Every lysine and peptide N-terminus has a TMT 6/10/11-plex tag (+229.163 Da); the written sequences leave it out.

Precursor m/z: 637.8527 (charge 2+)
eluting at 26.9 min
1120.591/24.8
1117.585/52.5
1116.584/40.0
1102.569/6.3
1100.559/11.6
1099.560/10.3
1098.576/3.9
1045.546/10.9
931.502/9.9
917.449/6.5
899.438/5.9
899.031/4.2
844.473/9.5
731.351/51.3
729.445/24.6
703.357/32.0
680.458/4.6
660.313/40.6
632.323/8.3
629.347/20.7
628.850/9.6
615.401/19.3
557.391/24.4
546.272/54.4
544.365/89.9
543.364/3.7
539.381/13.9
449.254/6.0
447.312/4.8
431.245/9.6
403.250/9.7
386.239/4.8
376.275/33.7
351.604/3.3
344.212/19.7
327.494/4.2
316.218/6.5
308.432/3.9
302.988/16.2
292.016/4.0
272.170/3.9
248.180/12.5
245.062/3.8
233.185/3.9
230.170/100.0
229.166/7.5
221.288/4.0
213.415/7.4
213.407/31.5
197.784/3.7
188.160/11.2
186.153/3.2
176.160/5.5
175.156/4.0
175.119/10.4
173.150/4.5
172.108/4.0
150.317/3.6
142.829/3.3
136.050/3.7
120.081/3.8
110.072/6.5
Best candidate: NSDNAPAK
P(correct): 0.99
Alternatives: none
Modified residues: only the fixed ones | Mass error: -9.7 ppm | Intensity explained: 58% | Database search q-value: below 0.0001 | Protein: Bridging integrator 1 (BIN1, A0A3Q2HTK0) | Location: 269-276 | Order taken from the database: none
Annotation:
mz,ion
230.170,intact tag
316.218,a1
344.212,b1
376.275,y1
403.250,a2
431.245,b2
447.312,y2
544.365,y3
546.272,b3
615.401,y4
628.850,precursor-H2O²⁺
629.347,precursor-NH3²⁺
632.323,a4
660.313,b4
703.357,a5
729.445,y5
731.351,b5
844.473,y6
899.438,b7
931.502,y7

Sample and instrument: Sampled organism(s): Equus caballus. The sample: strain: Warmblood; material: gluteus medius muscle; mixed groups: myofibrillar myopathy and control horses in one TMT10 set; extract: RIPA buffer protein extract, tryptic peptides. Proteolysis was carried out with trypsin. The peptides were measured on Q Exactive HF.